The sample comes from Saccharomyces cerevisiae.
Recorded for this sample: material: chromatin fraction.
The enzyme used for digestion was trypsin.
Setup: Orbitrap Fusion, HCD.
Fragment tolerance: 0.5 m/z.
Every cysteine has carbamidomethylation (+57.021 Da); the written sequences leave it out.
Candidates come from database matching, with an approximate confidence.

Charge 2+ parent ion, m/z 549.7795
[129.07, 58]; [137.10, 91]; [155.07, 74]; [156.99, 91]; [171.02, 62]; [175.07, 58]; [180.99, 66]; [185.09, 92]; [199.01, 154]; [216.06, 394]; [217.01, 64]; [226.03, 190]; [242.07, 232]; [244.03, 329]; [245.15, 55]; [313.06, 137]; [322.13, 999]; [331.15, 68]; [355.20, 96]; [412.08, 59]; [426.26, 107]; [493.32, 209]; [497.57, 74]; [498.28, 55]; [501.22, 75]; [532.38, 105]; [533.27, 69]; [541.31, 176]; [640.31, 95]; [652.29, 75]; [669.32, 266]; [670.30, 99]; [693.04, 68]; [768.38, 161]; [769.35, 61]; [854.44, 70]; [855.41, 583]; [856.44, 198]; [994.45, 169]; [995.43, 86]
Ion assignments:
137.10  y1-H2O
155.07  y1
216.06  a2
226.03  b2-H2O
242.07  y2
244.03  b2
313.06  b3-H2O
331.15  b3
355.20  y3
412.08  b4-H2O
426.26  y4
541.31  y5
652.29  y6-NH3
669.32  y6
670.30  y6 13C
768.38  y7
769.35  y7 13C
855.41  y8
856.44  y8 13C
Peptide call: NESVQDAISK[Label:13C(6)15N(2)], probability 99%
Modified residues: a heavy SILAC label on K10 | Monoisotopic mass: 1097.5444 Da | Precursor error: +0.0 ppm | Backbone bonds with an ion: 8 of 9 | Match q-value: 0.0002 | Residues the ladder does not order: N1-E2